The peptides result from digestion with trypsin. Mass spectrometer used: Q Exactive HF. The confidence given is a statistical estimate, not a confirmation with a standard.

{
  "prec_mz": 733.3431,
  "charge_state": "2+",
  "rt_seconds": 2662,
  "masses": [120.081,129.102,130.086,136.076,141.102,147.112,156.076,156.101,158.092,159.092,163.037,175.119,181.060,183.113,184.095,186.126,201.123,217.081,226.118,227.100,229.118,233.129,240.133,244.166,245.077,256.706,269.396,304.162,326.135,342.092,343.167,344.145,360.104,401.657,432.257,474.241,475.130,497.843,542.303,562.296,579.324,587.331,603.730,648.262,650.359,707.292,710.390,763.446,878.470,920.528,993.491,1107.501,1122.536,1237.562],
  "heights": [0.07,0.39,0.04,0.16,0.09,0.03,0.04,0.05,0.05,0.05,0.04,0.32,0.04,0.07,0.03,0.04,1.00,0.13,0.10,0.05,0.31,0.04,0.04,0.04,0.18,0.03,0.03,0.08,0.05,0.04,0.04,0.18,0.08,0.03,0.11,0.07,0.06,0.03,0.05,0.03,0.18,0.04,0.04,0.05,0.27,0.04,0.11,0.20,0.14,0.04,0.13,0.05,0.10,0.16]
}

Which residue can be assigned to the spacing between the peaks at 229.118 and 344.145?
Gap 115.027: aspartate (D), residue mass 115.027.

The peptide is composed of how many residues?
It contains 12 residues.

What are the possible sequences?
DLDEDDLAFKER
How sure: near certain

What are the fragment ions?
{"immonium F": 120.08, "y1-NH3": 158.09, "y1": 175.12, "a2": 201.12, "internal-DE-CO": 217.08, "b2": 229.12, "internal-DE": 245.08, "y2": 304.16, "b3-H2O": 326.14, "internal-DED-H2O": 342.09, "b3": 344.15, "internal-DED": 360.10, "y3": 432.26, "internal-DEDD": 475.13, "y4-NH3": 562.30, "y4": 579.32, "y5": 650.36, "y6": 763.45, "y7": 878.47, "y8": 993.49, "y9": 1122.54, "y10": 1237.56}

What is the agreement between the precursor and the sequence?
The calculated m/z equals 733.3439; accordingly, the error equals -1.1 ppm.

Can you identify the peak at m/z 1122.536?
Peak m/z 1122.536 -> y9: the last 9 residues (EDDLAFKER), charge 1+.

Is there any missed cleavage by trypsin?
1, located after K10.

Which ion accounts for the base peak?
The peak at m/z 201.123 belongs to a2, i.e. the first 2 residues (DL), charge 1+, minus CO.